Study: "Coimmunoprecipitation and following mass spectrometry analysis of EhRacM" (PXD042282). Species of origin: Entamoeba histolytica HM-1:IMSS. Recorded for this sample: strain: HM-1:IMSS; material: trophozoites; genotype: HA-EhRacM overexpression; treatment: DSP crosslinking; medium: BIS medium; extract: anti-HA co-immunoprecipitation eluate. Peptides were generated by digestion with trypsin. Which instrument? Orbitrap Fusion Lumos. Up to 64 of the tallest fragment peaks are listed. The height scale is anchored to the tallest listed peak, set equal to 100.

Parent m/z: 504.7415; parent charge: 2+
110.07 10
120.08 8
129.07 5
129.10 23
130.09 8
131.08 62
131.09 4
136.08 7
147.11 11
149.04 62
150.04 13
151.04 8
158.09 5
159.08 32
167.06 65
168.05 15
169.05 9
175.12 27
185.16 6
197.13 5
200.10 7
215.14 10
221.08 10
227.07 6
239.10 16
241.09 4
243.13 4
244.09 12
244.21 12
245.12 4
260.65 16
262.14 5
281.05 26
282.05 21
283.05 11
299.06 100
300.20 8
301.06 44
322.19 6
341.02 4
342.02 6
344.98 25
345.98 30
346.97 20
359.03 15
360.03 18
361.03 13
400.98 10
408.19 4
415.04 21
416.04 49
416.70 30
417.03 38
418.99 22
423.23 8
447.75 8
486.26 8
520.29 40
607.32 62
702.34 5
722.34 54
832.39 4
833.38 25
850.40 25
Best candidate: SAQDSPTFR
Estimated confidence: confident, 99%
Other possibilities: none found
Mods: none; Formula: C42H65N13O16; Error: +1.2 ppm; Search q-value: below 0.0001; Neutral mass: 1007.468 Da
Peak labels: imm F 120.08, a2 131.08, y1-NH3 158.09, b2 159.08, y1 175.12, y4²⁺ 260.65, y2 322.19, y7-H2O²⁺ 416.70, y3 423.23, y4 520.29, y5 607.32, y6 722.34, y7-H2O 832.39, y7-NH3 833.38, y7 850.40